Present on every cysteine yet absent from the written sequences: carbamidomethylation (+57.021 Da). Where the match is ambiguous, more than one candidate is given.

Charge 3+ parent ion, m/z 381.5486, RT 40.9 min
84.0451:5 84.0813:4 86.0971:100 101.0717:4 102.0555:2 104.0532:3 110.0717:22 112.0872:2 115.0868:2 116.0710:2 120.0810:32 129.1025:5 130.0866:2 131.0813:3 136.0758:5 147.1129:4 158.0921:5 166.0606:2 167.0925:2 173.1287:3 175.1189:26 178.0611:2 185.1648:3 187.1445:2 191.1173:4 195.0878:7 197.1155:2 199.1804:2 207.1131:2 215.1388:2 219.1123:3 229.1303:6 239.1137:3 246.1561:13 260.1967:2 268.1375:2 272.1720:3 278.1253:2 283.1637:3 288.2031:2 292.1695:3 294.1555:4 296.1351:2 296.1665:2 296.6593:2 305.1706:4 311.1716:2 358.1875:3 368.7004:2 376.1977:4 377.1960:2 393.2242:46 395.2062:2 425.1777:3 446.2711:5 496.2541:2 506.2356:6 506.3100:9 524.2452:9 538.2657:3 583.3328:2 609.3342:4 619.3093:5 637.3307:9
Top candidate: VGHTELIFAR, weak; VGHTELLFAR, weak
Mass alone cannot separate the I and L versions.
Observed mass: 1141.624 Da
Ions assigned for the leading candidate: immonium L/I = 86.0971, y_3 = 393.2242, immonium F = 120.0810, y_1 = 175.1189, immonium H = 110.0717, y_2 = 246.1561, b_6 = 637.3307, y_4 = 506.3100, b_5 = 524.2452, internal GH = 195.0878, b_5-H2O = 506.2356, y_2-NH3 = 229.1303, immonium E-H2O = 84.0451, a_2 = 129.1025, y_1-NH3 = 158.0921, b_3 = 294.1555, internal FA-CO = 191.1173, y_3-NH3 = 376.1977, a_6 = 609.3342, internal FA = 219.1123, internal GHTE = 425.1777, internal HT = 239.1137, internal GH-CO = 167.0925, immonium R-NH3 = 112.0872, y_3++ = 197.1155, internal GHT = 296.1351, immonium E = 102.0555, b_4-H2O = 377.1960, internal GHT-H2O = 278.1253, b_4 = 395.2062, a_5 = 496.2541

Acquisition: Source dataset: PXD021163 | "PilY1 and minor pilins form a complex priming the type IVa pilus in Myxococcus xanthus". Origin (species): Myxococcus xanthus DK 1622. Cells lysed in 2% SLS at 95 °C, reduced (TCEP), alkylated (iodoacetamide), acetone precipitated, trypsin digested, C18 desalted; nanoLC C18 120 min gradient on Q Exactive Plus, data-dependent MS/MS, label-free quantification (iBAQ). The sample: strain: DK1622 derivative. The digest was prepared with trypsin.